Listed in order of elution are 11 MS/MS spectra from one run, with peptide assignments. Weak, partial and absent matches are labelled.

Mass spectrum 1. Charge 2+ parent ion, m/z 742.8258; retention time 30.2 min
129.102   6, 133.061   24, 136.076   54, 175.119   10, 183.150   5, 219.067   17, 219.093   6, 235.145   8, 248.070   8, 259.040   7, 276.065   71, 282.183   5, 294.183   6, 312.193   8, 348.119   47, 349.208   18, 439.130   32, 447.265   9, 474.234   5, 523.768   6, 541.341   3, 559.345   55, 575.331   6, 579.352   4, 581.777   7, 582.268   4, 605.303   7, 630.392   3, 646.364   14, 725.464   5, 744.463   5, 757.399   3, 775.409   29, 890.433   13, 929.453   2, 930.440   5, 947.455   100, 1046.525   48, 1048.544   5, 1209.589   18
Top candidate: DC[+57.0215]YVGDEAQSK[+57.0215]R
Match probability: 0.75
Could also be: none
Matched peaks:
947.455 → y8
276.065 → b2
136.076 → Imm-Y
1046.525 → y9
439.130 → b3
775.409 → y6
1209.589 → y10
646.364 → y5
890.433 → y7
175.119 → y1
447.265 → y3
248.070 → a2
605.303 → y10²⁺
523.768 → y9²⁺
575.331 → y4
474.234 → y8²⁺
757.399 → y6-H2O
929.453 → y8-H2O

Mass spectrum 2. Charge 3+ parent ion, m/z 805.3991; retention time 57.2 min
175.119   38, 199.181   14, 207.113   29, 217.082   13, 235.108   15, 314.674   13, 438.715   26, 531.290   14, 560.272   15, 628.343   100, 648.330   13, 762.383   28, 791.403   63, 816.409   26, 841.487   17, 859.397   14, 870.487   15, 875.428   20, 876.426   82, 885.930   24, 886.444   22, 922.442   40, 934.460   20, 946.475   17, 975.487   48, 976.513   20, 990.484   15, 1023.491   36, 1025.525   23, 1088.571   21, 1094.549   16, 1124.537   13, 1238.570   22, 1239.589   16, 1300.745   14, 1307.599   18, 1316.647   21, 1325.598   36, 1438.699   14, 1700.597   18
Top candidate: K[+58.0055]DLYANNVLSGGTTMYPGIADR
Match probability: 0.35
Could also be: none
Matched peaks:
628.343 → y6
791.403 → y7
922.442 → y8
175.119 → y1
1023.491 → y9
1325.598 → y13
207.113 → internal YA-CO
1238.570 → y12
1307.599 → y13-H2O
560.272 → b4-H2O
235.108 → internal YA
1438.699 → y14
531.290 → y5
859.397 → b7-H2O
1124.537 → y10
314.674 → y6²⁺

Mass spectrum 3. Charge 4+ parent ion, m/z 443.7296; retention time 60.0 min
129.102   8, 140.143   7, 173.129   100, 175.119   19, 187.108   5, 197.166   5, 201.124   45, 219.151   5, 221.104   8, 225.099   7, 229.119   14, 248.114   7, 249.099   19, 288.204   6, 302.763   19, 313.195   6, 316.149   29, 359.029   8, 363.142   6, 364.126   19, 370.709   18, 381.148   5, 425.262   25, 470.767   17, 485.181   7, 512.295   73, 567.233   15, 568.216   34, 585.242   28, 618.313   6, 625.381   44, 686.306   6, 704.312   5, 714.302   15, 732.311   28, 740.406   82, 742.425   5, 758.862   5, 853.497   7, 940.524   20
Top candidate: QHDFGFVSLDISHIR at M+1
Match probability: 0.99
Could also be: none
Matched peaks:
173.129 → internal SL-CO
740.406 → y6
512.295 → y4
201.124 → internal SL
625.381 → y5
568.216 → b5-NH3
316.149 → internal SLD
585.242 → b5
732.311 → b6
425.262 → y3
940.524 → y8
249.099 → b2-NH3
364.126 → b3-NH3
175.119 → y1
370.709 → y6²⁺
470.767 → y8²⁺
567.233 → b5-H2O
714.302 → b6-H2O
229.119 → internal LD
225.099 → internal SH
248.114 → b2-H2O
853.497 → y7
313.195 → y5²⁺
288.204 → y2
363.142 → b3-H2O
187.108 → internal VS
381.148 → b3
704.312 → a6

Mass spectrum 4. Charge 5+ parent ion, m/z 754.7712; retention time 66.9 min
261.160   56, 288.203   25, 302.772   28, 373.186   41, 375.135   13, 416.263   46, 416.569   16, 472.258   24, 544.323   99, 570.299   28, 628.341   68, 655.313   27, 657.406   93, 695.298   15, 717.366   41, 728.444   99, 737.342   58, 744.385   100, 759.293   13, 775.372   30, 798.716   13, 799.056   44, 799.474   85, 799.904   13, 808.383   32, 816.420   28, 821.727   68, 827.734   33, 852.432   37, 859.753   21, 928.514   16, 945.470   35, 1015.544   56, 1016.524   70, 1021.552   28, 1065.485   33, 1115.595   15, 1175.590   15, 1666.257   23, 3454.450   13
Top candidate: LHDDVDLEQIAAESHGHVGADLASLC[+57.0215]SEAALQQIR at M+1
Match probability: 0.90
Could also be: none
Matched peaks:
544.323 → y4
728.444 → y6
657.406 → y5
799.474 → y7
737.342 → b21³⁺
1015.544 → y9
416.263 → y3
799.056 → b23³⁺ isotope
1065.485 → b9
827.734 → b24³⁺
808.383 → b7
288.203 → y2
928.514 → y8
1175.590 → y10
695.298 → b6
798.716 → b23³⁺

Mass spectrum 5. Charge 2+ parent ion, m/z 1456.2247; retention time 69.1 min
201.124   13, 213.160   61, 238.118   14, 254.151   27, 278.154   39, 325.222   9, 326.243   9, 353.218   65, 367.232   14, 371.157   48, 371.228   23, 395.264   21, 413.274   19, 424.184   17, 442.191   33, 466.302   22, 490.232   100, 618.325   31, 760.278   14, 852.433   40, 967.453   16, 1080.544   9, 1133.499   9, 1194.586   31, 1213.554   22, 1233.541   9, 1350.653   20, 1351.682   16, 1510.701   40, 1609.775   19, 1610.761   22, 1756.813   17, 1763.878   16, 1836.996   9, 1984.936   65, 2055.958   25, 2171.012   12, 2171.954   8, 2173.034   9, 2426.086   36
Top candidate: VIISAPSADAPMFVC[+57.0215]GVNLDAYKPDMK at M+2
Match probability: 0.99
Could also be: none
Matched peaks:
490.232 → y4
1984.936 → y17
213.160 → b2
371.157 → internal PSAD
852.433 → y7
1510.701 → y13
278.154 → y2
2426.086 → y22
442.191 → internal PSADA
1194.586 → y10
618.325 → y5
2055.958 → y18
466.302 → b5-H2O
1213.554 → y22²⁺
395.264 → b4-H2O
1350.653 → y12
1609.775 → y14
413.274 → b4
1756.813 → y15
967.453 → y8
201.124 → internal IS
2171.012 → y19
326.243 → b3
1080.544 → y9

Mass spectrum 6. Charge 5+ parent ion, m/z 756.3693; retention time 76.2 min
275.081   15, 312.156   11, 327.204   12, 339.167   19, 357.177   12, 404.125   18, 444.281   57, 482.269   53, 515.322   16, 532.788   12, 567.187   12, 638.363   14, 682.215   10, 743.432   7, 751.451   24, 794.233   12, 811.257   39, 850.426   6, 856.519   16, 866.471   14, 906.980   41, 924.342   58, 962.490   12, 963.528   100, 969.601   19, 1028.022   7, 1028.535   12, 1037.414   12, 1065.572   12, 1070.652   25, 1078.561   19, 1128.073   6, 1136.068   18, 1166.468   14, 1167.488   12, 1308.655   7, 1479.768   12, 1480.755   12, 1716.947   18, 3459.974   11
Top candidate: NC[+57.0215]EYDELIEINLDTLEPHVNGPFTPDLGHPISK at M+1
Match probability: 0.95
Could also be: NC[+57.0215]EYDELIEIN[+0.9840]LDTLEPHVNGPFTPDLGHPISK (prob. 0.05)
A deamidated peptide is hard to tell from a heavier isotope of the unmodified one.
Matched peaks (best match):
963.528 → y9
924.342 → b7
444.281 → y4
482.269 → y9²⁺
906.980 → y17²⁺
811.257 → b6
751.451 → y7
339.167 → internal EIN-H2O
1078.561 → y20²⁺
1136.068 → y21²⁺
404.125 → b3
275.081 → b2
638.363 → y6
1166.468 → b9
866.471 → y8
794.233 → b6-NH3
357.177 → internal EIN
1037.414 → b8
532.788 → y10²⁺
1479.768 → y14
962.490 → y18-H2O²⁺
567.187 → b4
682.215 → b5

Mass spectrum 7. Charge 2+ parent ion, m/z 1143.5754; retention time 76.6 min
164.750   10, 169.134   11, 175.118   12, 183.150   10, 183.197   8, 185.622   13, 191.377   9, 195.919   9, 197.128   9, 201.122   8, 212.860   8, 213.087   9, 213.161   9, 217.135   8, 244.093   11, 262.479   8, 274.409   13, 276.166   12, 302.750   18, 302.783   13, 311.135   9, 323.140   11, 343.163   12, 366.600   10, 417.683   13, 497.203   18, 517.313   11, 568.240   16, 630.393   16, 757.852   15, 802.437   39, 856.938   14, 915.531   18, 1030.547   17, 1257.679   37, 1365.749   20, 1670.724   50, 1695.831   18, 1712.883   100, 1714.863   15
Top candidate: VGDGPFPTEQLNDIGDLLQTR at M+1
Match probability: 0.90
Could also be: none
Matched peaks:
1712.883 → y15
802.437 → y7
1257.679 → y11
1695.831 → y15-NH3
915.531 → y8
1030.547 → y9
630.393 → y5
856.938 → y15²⁺
175.118 → y1
276.166 → y2
343.163 → internal LND
517.313 → y4
311.135 → b4-H2O

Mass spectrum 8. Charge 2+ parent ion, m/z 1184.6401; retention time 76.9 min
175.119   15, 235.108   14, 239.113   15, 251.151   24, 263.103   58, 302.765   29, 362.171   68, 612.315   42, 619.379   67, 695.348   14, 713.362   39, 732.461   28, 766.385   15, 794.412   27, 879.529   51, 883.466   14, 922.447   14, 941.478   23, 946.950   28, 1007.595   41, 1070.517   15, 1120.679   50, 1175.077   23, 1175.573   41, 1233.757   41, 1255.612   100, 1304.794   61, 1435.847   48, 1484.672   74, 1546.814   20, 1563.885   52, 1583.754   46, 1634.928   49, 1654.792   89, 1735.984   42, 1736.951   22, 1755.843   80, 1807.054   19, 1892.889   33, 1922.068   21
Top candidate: VAM[+15.9949]QDATAQMALLQFISSGLKK at M+1
Match probability: 0.90
Could also be: none
Matched peaks:
619.379 → y6
1304.794 → y12
1563.885 → y14
879.529 → y8
1120.679 → y10
1634.928 → y15
1435.847 → y13
1735.984 → y16
1007.595 → y9
1233.757 → y11
732.461 → y7
1922.068 → y18

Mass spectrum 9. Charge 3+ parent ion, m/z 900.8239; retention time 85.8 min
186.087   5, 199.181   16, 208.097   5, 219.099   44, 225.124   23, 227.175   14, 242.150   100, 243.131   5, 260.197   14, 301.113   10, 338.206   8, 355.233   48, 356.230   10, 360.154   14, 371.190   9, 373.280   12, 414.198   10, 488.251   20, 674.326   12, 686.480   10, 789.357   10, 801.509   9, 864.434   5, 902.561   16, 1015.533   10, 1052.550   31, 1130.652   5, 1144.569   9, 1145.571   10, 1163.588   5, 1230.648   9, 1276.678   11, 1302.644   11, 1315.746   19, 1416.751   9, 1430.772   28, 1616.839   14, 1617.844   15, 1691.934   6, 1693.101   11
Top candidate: LQLLEPFDKWN[+0.9840]GQDLTDLTVLIK
Match probability: 0.98
Could also be: none
Matched peaks:
242.150 → b2
355.233 → b3
1052.550 → y18²⁺
1430.772 → y13
225.124 → b2-NH3
488.251 → internal PFDK
1315.746 → y12
199.181 → internal LL-CO
902.561 → y8
1617.844 → y14 isotope
360.154 → internal PFD
227.175 → internal LL
260.197 → y2
1616.839 → y14
674.326 → internal PFDKW
373.280 → y3
789.357 → internal PFDKWN[+0.9840]
686.480 → y6
301.113 → internal N[+0.9840]GQ
414.198 → internal GQDL
801.509 → y7
338.206 → b3-NH3
186.087 → internal GQ

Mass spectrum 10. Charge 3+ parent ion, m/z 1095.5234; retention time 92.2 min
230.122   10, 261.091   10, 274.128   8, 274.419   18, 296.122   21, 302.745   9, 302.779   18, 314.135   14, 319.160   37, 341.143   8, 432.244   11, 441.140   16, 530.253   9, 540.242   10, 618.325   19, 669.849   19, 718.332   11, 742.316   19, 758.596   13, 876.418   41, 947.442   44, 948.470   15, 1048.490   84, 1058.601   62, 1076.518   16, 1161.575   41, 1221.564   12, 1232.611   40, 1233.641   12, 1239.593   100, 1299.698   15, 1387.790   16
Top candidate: KSDLFQEDLYPDTLAEDAAITAEEWIDGK at M+1
Match probability: 0.90
Could also be: none
Matched peaks:
1239.593 → b10
1048.490 → y9
947.442 → y8
1161.575 → y10
876.418 → y7
1232.611 → y11
319.160 → y3
618.325 → y5
1076.518 → b9
314.135 → b3-NH3
1221.564 → b10-H2O
432.244 → y4
530.253 → b9-NH3²⁺

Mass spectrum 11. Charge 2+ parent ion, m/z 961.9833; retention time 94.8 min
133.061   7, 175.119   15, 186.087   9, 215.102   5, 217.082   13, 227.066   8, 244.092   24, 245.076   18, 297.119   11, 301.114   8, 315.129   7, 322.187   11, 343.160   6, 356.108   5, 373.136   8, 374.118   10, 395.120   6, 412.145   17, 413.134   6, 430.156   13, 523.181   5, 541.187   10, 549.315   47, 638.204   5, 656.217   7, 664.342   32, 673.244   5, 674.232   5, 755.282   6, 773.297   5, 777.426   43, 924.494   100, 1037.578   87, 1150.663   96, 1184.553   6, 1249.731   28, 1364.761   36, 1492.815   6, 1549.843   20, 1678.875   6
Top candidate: DQEGQDVLLFIDNIFR at M+1
Match probability: 0.85
Could also be: none
Matched peaks:
924.494 → y7
1150.663 → y9
1037.578 → y8
549.315 → y4
777.426 → y6
1364.761 → y11
664.342 → y5
1249.731 → y10
244.092 → b2
1549.843 → y13
412.145 → b4-H2O
175.119 → y1
430.156 → b4
322.187 → y2
297.119 → internal QEG-H2O
541.187 → b5-NH3
186.087 → internal GQ
227.066 → b2-NH3
373.136 → b3
301.114 → internal GQD
656.217 → b6-NH3
315.129 → internal QEG
1492.815 → y12
755.282 → b7-NH3
343.160 → internal QDV
413.134 → b4-NH3
1678.875 → y14
356.108 → b3-NH3
215.102 → internal DV
673.244 → b6

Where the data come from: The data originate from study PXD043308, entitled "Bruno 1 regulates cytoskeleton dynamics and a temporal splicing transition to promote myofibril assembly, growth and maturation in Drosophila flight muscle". Origin (species): Drosophila melanogaster. Experimental condition: material: flight muscle. Proteolysis: trypsin. The measurements used Q Exactive HF as the mass spectrometer and HCD for fragmentation.